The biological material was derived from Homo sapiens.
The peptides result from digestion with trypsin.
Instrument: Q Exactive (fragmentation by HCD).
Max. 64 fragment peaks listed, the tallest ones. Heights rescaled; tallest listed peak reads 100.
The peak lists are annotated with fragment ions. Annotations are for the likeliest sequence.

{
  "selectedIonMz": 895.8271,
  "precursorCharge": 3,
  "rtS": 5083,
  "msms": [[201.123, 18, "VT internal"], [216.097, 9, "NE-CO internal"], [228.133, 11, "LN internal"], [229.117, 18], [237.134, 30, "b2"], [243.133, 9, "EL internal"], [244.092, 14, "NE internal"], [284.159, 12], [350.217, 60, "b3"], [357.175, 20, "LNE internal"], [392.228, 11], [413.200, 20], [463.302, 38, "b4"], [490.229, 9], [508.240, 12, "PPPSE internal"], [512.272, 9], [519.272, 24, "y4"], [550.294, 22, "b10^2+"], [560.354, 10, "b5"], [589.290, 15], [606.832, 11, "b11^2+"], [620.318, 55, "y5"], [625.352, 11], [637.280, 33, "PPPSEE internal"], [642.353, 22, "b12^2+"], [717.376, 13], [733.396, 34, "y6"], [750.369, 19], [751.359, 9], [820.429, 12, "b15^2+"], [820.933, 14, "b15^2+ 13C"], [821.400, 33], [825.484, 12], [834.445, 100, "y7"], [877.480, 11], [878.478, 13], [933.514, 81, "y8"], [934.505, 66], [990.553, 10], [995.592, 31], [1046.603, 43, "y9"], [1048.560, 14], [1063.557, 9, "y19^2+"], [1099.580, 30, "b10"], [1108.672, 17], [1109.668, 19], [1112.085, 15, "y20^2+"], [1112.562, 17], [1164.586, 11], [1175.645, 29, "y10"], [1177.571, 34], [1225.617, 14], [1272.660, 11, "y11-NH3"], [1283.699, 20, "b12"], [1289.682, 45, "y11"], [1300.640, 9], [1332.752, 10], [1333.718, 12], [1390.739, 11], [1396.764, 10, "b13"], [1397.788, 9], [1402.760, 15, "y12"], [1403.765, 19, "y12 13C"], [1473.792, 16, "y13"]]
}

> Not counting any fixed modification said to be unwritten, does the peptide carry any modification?
The answer is yes: carbamidomethylation on C21.

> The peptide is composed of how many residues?
It contains 24 residues.

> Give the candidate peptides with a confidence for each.
VHLLPPPSEELALNELVTLTC(+57.02)LAR
Chance of being right: 99%

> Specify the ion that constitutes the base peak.
m/z 834.445: y7, the last 7 residues (TLTCLAR), charge 1+.

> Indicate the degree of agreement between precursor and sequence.
A theoretical m/z of 895.8263 puts the error at +0.9 ppm.

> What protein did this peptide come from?
Immunoglobulin alpha-2 heavy chain (P0DOX2), residues 332 to 355; number of other genes with the same peptide: 2.

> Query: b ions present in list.
b2, b3, b4, b5, b10, b11, b12, b13 and b15.